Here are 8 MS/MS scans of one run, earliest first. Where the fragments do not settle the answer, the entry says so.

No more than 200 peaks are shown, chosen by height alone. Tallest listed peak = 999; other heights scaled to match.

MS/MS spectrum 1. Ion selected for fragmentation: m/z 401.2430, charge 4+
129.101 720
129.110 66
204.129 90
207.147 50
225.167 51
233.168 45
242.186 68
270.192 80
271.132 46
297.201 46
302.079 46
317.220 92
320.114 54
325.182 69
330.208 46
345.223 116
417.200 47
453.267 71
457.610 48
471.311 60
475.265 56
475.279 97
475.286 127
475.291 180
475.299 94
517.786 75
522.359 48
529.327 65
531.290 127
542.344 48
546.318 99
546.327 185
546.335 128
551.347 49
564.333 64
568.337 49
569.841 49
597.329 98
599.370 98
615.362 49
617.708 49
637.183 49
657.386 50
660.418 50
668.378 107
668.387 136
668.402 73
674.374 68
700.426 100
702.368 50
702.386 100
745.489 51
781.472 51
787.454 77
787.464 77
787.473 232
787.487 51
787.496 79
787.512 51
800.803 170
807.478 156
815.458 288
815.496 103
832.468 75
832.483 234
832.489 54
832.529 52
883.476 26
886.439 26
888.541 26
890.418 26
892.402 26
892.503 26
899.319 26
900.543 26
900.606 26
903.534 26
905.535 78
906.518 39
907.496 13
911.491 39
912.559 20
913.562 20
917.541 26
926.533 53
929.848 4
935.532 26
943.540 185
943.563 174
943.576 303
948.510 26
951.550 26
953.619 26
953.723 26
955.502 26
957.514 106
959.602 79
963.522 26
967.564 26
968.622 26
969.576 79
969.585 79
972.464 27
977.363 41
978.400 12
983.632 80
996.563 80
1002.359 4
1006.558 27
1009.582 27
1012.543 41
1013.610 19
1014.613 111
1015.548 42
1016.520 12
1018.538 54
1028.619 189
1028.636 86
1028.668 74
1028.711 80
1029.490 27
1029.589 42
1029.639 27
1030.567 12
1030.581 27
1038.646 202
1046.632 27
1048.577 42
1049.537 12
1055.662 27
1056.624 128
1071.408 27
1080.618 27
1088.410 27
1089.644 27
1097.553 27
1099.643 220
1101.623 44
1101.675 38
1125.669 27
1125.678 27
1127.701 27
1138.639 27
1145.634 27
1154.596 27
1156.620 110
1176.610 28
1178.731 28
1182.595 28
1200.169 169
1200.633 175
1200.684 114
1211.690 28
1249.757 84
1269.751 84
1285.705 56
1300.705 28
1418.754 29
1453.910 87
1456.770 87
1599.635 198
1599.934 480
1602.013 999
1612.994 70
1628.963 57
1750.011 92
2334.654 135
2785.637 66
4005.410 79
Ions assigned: 815.46: b8, 1038.65: b10-H2O, 546.33: y6, 943.54: b9, 1056.62: b10, 475.29: y5, 599.37: b6, 317.22: y3, 204.13: y2, 1028.64: a10, 787.50: y8, 787.45: a8, 674.37: a7, 129.11: R immonium, 564.33: b11^2, 1285.71: b13, 926.53: b9-NH3, 702.37: b7, 542.34: b5, 330.21: y7^2, 1127.70: b11, 900.61: y9
Peptide matches:
#1 SGKRLGCIKIAASLKG (prob. 90%)

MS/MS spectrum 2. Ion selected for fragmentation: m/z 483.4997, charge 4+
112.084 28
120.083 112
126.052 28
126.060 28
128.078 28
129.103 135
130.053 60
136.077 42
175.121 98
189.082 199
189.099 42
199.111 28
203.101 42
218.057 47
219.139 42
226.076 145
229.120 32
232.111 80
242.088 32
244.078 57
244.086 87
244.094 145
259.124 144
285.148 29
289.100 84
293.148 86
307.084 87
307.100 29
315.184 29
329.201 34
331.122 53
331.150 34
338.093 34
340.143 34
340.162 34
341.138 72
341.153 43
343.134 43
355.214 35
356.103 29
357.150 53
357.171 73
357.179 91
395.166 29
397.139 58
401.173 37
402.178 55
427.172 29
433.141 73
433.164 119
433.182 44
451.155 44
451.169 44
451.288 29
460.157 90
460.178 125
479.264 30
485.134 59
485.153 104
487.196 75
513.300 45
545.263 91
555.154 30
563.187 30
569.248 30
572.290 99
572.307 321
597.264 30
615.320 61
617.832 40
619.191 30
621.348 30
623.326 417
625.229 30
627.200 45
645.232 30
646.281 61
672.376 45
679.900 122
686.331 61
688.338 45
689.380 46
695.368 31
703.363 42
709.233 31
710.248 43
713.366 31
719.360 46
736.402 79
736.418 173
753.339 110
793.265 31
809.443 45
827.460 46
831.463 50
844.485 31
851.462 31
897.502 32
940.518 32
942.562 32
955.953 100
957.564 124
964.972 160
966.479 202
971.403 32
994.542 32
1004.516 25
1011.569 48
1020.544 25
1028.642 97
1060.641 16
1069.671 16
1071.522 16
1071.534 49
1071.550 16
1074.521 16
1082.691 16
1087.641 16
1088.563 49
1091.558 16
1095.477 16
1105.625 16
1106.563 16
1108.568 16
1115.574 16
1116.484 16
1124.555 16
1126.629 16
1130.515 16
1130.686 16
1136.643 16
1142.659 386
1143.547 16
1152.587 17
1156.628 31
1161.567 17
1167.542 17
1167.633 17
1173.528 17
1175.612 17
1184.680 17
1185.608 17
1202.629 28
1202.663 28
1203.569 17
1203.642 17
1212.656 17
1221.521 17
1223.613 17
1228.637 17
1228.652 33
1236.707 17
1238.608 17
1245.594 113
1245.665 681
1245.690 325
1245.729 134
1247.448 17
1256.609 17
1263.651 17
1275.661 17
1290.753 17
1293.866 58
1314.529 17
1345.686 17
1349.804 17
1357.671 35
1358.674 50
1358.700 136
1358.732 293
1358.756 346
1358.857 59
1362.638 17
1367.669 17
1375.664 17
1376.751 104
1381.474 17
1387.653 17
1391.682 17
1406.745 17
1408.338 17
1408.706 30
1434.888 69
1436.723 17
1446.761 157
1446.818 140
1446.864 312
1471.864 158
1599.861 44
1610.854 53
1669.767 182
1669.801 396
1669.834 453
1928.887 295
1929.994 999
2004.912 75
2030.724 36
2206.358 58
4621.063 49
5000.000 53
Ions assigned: 1245.67: y10, 623.33: y10^2, 1142.66: y9, 572.31: y14^3, 1358.73: y11, 189.08: a2, 736.42: y12^2, 1471.86: y12, 957.56: y7, 175.12: y1, 357.18: internal NEI, 460.16: b4, 289.10: internal CNA, 686.33: b6, 615.32: y15^3, 402.18: internal ICNA, 1610.85: b14-NH3, 331.12: b3, 1011.57: y8-NH3, 827.46: y6-NH3, 331.15: internal ICN, 940.52: y7-NH3, 844.49: y6, 112.08: R-NH3 immonium, 1228.64: y10-NH3
Peptide matches:
#1 SENEIICNALQRQKER (prob. 98%)

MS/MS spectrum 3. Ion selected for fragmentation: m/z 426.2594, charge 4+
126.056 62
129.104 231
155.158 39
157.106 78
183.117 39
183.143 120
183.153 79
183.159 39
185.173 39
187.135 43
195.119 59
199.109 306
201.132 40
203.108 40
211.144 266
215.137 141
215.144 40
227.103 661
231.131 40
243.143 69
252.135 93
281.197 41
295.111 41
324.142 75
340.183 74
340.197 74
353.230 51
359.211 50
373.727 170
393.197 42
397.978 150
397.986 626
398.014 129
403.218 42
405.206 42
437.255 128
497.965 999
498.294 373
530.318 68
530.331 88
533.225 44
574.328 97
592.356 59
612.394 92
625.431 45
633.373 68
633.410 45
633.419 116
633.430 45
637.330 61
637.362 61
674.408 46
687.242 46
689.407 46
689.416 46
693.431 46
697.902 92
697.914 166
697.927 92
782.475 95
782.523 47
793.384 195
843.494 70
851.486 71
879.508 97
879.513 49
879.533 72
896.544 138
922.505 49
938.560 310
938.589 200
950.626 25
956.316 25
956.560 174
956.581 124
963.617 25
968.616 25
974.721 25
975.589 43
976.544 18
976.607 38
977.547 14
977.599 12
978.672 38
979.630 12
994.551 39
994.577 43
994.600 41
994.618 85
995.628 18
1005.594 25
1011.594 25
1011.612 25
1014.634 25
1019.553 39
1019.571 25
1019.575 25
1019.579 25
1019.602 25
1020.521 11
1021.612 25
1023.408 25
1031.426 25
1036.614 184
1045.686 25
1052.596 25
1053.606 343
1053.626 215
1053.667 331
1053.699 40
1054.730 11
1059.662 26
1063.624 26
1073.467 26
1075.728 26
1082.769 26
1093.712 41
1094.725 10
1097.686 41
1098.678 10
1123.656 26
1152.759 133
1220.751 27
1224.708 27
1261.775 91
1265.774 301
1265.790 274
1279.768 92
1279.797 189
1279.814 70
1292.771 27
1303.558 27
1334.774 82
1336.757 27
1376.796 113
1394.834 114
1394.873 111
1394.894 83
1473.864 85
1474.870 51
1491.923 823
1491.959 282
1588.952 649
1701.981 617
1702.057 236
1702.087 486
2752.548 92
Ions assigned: 497.97: y13^3, 1491.92: y13, 1588.95: y14, 397.99: y14^4, 498.29: y13^3 iso1, 938.56: y8-H2O, 1265.77: y11, 211.14: b2, 1053.63: y9, 1036.61: y9-NH3, 373.73: y13^4, 697.91: y12^2, 437.26: b4, 956.58: y8, 1394.83: y12, 1376.80: y12-H2O, 1473.86: y13-H2O, 183.15: a2, 530.32: y14^3, 633.37: internal PPEIVP, 1474.87: y13-H2O iso1, 359.21: y3, 689.41: y12-NH3^2, 633.41: y11^2
Peptide matches:
#1 LPPEIVPATLRRSRP (prob. 80%)

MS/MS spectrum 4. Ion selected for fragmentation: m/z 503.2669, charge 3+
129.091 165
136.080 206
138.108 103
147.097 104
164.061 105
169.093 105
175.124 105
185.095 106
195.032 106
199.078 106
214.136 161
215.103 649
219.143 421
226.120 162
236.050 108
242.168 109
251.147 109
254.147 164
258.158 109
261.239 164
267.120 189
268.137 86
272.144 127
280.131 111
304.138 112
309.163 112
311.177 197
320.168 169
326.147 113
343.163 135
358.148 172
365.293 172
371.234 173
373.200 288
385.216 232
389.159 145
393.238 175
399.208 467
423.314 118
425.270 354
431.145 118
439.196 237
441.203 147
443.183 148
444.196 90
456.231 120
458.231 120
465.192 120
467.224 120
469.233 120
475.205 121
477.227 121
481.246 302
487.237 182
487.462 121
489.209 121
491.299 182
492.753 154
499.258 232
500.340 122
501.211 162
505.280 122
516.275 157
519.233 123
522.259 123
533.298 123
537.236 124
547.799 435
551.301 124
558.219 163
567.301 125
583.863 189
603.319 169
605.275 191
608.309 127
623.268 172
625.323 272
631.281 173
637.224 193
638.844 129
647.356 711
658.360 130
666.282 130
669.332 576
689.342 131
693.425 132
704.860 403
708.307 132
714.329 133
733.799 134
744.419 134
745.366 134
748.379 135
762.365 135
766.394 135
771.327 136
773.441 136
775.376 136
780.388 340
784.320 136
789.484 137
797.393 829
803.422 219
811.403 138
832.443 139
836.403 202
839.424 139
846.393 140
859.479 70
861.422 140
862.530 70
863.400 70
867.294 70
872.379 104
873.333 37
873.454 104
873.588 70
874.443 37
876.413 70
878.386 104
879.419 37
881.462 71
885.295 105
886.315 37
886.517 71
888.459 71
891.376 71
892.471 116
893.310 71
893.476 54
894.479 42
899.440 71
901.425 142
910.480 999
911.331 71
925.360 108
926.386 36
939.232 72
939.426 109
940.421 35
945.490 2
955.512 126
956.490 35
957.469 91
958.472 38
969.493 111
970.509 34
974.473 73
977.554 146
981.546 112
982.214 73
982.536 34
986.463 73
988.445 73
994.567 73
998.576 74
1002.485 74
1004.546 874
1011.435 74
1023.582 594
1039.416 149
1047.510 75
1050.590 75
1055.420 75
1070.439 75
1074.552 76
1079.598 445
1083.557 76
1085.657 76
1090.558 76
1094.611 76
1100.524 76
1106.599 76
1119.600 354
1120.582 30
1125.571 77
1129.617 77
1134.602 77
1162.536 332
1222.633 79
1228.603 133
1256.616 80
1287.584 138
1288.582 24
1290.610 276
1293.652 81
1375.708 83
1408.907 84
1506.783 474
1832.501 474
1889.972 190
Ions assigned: 910.48: y7, 797.39: y6, 647.36: y12^2, 215.10: b2, 1023.58: y8, 669.33: y5, 399.21: y6^2, 547.80: y9^2, 704.86: y13^2, 425.27: y3, 780.39: y6-NH3, 603.32: y11-NH3^2, 343.16: b4, 658.36: b13-H2O^2, 638.84: y12-NH3^2, 467.22: b6-H2O, 892.47: y7-H2O, 175.12: y1, 268.14: b3-H2O, 1222.63: y11, 1094.61: y9, 1083.56: b11, 893.48: y7-H2O iso1, 894.48: y7-H2O iso2
Peptide matches:
#1 VDAGAALIQEDHLR (prob. 90%)

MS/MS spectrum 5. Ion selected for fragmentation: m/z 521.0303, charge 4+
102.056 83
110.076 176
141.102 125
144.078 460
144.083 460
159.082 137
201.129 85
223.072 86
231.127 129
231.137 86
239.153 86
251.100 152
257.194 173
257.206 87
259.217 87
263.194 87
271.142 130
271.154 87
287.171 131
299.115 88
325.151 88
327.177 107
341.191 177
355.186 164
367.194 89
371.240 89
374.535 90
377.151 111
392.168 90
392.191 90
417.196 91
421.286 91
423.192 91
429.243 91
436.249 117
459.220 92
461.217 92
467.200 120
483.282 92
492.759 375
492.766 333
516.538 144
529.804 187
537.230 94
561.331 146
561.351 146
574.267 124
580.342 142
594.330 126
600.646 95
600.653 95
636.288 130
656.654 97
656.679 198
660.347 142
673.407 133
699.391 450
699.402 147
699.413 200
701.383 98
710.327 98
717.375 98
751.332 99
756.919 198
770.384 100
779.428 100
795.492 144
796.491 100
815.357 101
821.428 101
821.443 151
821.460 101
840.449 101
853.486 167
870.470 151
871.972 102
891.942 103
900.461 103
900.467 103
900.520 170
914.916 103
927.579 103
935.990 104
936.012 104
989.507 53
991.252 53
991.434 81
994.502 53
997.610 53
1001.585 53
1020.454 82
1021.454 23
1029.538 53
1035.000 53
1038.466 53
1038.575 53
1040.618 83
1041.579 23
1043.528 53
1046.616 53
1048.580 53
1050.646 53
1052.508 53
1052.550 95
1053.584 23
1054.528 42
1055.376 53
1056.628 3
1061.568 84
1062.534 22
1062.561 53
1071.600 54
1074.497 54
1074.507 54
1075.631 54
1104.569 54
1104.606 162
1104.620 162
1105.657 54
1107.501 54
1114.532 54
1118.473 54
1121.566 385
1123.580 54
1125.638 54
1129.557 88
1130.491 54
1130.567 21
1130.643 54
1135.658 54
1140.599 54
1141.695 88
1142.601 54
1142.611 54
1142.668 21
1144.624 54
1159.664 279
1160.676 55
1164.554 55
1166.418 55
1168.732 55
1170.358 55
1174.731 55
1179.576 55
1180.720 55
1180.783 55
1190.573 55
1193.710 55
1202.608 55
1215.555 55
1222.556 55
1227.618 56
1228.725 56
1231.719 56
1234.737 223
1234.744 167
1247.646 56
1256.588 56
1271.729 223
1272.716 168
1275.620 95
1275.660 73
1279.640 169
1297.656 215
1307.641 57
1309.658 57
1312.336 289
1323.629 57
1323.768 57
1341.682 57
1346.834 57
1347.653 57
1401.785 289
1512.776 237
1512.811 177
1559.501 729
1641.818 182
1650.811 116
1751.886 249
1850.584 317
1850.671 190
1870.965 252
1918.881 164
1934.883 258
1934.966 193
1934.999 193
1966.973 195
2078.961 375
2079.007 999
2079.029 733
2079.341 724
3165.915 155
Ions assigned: 699.39: y11^2, 492.76: y17^4, 1870.97: y16, 1234.74: y10, 756.92: y12^2, 656.68: y17^3, 1641.82: y13, 1512.81: y12, 1104.61: y9-NH3, 561.33: y9^2, 516.54: precursor-H2O^4, 436.25: y7^2, 935.99: y16^2, 900.46: y15^2, 891.94: y15-NH3^2, 871.97: y14^2, 821.43: y13^2, 600.65: y15^3, 102.06: E immonium, 994.50: b17-H2O^2
Peptide matches:
#1 LPAGTEDYIHIRIQQRNG (prob. 99%)

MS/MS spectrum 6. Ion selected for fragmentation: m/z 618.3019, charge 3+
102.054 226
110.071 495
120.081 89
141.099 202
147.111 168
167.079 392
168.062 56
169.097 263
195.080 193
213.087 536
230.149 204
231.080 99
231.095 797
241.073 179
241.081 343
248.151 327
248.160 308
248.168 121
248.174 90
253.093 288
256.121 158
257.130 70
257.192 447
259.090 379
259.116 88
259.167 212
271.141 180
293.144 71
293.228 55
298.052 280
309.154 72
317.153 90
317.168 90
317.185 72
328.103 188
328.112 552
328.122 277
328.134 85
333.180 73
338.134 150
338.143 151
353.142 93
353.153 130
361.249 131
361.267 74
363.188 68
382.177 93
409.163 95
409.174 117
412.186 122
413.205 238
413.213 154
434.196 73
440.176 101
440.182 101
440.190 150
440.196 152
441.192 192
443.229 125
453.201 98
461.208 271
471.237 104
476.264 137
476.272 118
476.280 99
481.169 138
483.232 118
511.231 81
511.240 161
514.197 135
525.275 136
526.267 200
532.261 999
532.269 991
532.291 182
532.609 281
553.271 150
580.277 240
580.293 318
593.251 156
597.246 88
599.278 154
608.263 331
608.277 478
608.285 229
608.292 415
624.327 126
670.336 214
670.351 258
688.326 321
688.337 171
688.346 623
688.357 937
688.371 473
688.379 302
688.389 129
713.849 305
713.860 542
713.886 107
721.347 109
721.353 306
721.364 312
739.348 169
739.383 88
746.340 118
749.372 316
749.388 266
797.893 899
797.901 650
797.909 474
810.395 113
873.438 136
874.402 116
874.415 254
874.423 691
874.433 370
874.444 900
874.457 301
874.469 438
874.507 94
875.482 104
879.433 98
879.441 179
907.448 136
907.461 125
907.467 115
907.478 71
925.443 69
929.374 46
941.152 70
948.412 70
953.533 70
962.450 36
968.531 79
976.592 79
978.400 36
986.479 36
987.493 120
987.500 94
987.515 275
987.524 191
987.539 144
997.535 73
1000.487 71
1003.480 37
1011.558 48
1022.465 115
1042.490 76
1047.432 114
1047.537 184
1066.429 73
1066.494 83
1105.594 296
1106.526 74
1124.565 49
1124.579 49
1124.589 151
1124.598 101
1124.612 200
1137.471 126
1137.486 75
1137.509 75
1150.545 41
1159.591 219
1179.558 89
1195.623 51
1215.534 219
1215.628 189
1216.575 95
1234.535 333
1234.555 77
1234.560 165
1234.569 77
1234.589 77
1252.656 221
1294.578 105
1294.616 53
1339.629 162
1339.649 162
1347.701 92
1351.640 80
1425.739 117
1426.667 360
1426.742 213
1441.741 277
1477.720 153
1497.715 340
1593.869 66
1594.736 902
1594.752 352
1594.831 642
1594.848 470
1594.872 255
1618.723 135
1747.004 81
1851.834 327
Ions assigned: 532.26: y15^3, 797.89: y15^2, 231.10: a2, 688.35: y6, 328.11: internal PDD, 110.07: H immonium, 259.09: b2, 874.43: y7, 1426.67: y13, 1594.75: y15, 241.08: b2-H2O, 1497.72: y14, 749.37: y14^2, 248.16: y2, 713.85: y13^2, 987.52: y8, 102.05: a1, 1252.66: y11, 670.34: y12^2, 230.15: y2-H2O, 441.19: internal PDDI, 147.11: y1, 1339.65: y12, 1124.59: y9, 338.13: b3-H2O, 476.26: y4, 514.20: b5, 361.25: y3, 353.15: internal SGAH, 409.17: b4-H2O, 1234.59: y11-H2O, 1106.53: y9-H2O, 1195.62: y10
Peptide matches:
#1 EEPASSGAHIWPDDITK (prob. 99%)

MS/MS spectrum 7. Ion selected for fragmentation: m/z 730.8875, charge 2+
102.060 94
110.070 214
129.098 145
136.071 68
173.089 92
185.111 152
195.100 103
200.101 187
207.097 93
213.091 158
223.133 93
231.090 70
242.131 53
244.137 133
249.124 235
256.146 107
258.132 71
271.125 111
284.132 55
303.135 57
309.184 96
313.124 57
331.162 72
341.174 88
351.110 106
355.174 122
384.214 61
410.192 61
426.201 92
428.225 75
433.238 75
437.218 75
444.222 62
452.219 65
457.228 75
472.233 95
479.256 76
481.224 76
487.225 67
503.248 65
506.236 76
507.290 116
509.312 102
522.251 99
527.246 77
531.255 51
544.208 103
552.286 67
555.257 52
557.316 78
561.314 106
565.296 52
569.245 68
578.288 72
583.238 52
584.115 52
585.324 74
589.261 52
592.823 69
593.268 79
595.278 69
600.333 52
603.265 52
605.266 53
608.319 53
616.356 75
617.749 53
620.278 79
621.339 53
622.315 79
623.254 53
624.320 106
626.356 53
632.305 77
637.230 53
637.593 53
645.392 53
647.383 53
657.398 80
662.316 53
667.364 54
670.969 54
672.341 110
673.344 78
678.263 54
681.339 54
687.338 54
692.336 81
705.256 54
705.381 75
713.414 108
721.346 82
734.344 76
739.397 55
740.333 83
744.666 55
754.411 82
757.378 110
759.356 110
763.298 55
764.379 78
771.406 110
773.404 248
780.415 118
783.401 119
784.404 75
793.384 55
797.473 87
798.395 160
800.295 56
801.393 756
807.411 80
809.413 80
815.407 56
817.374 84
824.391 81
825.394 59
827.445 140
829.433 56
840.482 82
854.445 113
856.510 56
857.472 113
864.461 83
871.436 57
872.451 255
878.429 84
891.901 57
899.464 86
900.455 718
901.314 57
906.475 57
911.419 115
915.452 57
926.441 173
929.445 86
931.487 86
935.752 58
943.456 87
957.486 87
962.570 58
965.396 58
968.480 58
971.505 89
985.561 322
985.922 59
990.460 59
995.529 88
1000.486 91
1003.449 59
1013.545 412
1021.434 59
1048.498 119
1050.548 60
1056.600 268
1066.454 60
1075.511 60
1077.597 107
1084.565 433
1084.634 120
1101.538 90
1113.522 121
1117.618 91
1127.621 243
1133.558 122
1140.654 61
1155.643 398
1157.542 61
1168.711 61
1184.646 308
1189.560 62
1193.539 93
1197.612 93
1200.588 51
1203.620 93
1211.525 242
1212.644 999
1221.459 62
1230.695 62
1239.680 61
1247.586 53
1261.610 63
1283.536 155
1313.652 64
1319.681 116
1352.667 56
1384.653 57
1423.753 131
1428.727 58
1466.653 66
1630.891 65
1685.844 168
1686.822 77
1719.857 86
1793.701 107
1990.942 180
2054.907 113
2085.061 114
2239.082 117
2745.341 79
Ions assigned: 1212.64: b13, 801.39: b8, 900.46: b9, 1084.57: b11, 1013.55: b10, 1155.64: b12, 985.56: a10, 1184.65: a13, 1056.60: a11, 773.40: a8, 1127.62: a12, 249.12: y2, 200.10: internal AAG, 355.17: b4-NH3, 783.40: b8-H2O, 507.29: b10^2, 771.41: y8-H2O, 672.34: b7, 561.31: y6, 1203.62: y12, 995.53: b10-H2O, 557.32: a6, 673.34: b7 iso1, 784.40: b8-H2O iso1, 585.32: b6, 915.45: y10-H2O
Peptide matches:
#1 GTVNRGSEVIAAGMV (prob. 98%)

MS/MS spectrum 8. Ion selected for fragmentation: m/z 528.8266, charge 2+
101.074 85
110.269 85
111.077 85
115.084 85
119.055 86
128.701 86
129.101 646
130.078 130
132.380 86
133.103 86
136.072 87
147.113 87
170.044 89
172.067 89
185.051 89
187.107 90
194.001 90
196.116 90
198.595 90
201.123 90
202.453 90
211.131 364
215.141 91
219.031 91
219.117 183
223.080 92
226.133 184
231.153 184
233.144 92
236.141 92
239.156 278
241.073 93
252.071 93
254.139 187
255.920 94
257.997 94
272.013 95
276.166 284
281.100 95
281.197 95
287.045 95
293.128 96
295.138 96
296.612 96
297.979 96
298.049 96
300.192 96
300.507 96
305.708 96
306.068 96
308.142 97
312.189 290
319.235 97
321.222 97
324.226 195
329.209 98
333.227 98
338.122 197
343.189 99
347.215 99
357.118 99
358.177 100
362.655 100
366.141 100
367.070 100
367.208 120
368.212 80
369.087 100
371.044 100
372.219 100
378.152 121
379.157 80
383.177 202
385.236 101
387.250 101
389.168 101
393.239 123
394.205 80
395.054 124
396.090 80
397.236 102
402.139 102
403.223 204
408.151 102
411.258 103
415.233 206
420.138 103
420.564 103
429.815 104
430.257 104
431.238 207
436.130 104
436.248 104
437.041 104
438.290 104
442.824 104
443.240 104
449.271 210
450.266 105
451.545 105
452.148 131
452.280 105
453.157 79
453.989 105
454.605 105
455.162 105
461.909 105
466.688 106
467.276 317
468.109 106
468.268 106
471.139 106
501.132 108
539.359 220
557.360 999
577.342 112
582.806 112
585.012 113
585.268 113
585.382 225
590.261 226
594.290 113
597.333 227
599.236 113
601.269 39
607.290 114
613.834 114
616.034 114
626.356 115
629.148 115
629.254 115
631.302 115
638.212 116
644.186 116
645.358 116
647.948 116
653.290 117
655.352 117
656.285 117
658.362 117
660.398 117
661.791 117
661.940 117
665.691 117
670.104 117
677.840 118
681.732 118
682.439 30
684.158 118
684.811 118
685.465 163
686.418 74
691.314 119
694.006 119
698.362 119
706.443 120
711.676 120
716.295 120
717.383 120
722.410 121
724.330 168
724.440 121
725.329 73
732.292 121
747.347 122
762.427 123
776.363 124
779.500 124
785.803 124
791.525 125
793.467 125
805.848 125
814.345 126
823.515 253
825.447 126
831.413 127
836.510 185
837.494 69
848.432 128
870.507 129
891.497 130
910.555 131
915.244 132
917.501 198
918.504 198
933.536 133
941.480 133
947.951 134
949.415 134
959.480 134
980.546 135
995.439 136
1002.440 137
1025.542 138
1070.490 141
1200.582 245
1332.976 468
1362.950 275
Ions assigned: -
Peptide matches: none found

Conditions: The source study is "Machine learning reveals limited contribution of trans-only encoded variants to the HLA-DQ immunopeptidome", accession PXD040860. The sample derives from Homo sapiens. HLA-DQ-bound peptides were purified with an HLA-DQ-specific antibody from 16 HLA-homozygous B lymphoblastoid cell lines covering 14 frequent HLA-DQ molecules. The data were used to train and evaluate a peptide presentation predictor and to test whether trans-only HLA-DQ alpha/beta variants contribute to the HLA-DQ immunopeptidome. Each cell line's eluate was fractionated by reversed-phase HPLC, and each fraction was run separately. Experimental condition: run type: fraction series; strain: IHW09013; material: HLA-homozygous B lymphoblastoid cells; medium: RPMI with 15% fetal bovine serum and sodium pyruvate; extract: HLA-DQ-bound peptides (SPVL3 antibody affinity eluate); fraction: RP-HPLC fraction 20. The analysis was done without digesting the sample with a protease. Spectra from TripleTOF 5600.